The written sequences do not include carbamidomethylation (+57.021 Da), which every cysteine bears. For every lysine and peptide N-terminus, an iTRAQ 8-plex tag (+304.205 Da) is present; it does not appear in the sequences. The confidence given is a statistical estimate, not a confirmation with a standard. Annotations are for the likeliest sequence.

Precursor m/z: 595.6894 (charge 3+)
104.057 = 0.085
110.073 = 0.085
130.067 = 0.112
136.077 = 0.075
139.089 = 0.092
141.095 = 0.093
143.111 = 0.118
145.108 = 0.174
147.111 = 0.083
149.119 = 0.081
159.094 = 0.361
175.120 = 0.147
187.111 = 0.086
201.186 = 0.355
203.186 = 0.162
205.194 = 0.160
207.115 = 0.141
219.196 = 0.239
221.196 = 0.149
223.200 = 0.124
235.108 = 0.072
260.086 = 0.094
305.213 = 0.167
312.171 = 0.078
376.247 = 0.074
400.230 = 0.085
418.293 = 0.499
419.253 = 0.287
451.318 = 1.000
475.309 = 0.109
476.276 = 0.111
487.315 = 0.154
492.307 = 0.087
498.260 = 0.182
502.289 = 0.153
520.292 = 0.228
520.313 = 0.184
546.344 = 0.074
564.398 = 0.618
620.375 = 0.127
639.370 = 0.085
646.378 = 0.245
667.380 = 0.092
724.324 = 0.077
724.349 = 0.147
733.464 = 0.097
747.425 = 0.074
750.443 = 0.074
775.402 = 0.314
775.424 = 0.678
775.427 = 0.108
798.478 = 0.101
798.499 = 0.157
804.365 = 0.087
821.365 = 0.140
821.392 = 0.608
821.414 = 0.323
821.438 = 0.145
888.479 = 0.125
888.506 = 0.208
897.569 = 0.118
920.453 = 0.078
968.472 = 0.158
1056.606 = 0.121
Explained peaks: 451.32 is y(1) +K | 564.40 is y(2) +L | 798.50 is y(4) +SF | 897.57 is y(5) +V | 418.29 is b(1) +L | 475.31 is b(2) +G | 646.38 is b(4) +GN | 775.42 is b(5) +E | 888.51 is b(6) +I | 1056.61 is b(8)-H2O | 747.43 is a(5) | 305.21 is whole tag
Potential peptides:
- LGGNEIVSFLK [confident]
Molecular formula: C68[13C]14H137N19[15N]2O22
Error: -10.8 ppm
Explained intensity: 34%
Cleavages seen: 8 of 10
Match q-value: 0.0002
Protein match: Dolichol-phosphate mannosyltransferase subunit 1 (A0ABI7ZFL7)
Protein's organism: Felis catus

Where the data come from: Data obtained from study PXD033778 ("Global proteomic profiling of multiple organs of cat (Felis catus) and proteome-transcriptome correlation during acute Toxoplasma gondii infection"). Taxonomy: Felis catus. The sample: time: 7 days post-infection. Cleaved with trypsin. Mass spectrometer: TripleTOF 5600.